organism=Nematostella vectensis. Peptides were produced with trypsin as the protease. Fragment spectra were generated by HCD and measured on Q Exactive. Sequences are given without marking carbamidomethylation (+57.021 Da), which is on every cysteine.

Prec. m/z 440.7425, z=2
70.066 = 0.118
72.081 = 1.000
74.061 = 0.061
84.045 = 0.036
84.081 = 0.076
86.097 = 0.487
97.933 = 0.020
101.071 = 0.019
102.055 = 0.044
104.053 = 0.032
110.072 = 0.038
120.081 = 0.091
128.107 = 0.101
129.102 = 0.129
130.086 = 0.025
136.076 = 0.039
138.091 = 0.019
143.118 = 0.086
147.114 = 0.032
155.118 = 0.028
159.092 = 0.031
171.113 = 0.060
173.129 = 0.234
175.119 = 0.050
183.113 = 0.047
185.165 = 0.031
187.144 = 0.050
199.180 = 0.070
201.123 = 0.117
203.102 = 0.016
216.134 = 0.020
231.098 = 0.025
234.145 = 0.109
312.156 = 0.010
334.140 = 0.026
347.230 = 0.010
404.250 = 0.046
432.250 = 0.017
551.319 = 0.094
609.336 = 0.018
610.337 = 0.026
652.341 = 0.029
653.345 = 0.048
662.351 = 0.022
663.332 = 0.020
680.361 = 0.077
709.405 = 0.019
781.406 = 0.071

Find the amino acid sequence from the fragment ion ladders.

Precursor neutral mass is 879.470 Da (m/z 440.7425, charge state 2+).

Series: y; read from: C-terminus; start: water plus a proton (19.018):
y1 147.114: +128.096 = K
y2 234.145: +87.031 = S
y3 347.230: +113.085 = L/I
y4 404.250: +57.020 = G
y5 551.319: +147.069 = F
y6 680.361: +129.042 = E
y7 781.406: +101.045 = T
Taking the last y ion from MH+ leaves 99.07 = V

So the match is VTEFGISK, and its mass works out to 879.470 Da. These steps cannot tell L from I.

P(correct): 0.99
Interpreted peaks:
* 147.114 = y1 +K
* 234.145 = y2 +S
* 347.230 = y3 +I
* 404.250 = y4 +G
* 551.319 = y5 +F
* 680.361 = y6 +E
* 781.406 = y7 +T
* 201.123 = b2 +VT
* 129.102 = y1-H2O
* 130.086 = y1-NH3
* 216.134 = y2-H2O
* 662.351 = y6-H2O
* 663.332 = y6-NH3
* 183.113 = b2-H2O
* 312.156 = b3-H2O
* 173.129 = a2
* 143.118 = int(GI-CO)
* 171.113 = int(GI)
* 203.102 = int(TE-CO)
* 231.098 = int(TE)
* 334.140 = int(EFG)
* 72.081 = immonium V
* 74.061 = immonium T
* 84.045 = immonium E-H2O
* 84.081 = immonium K-NH3
* 86.097 = immonium L/I
* 102.055 = immonium E
* 120.081 = immonium F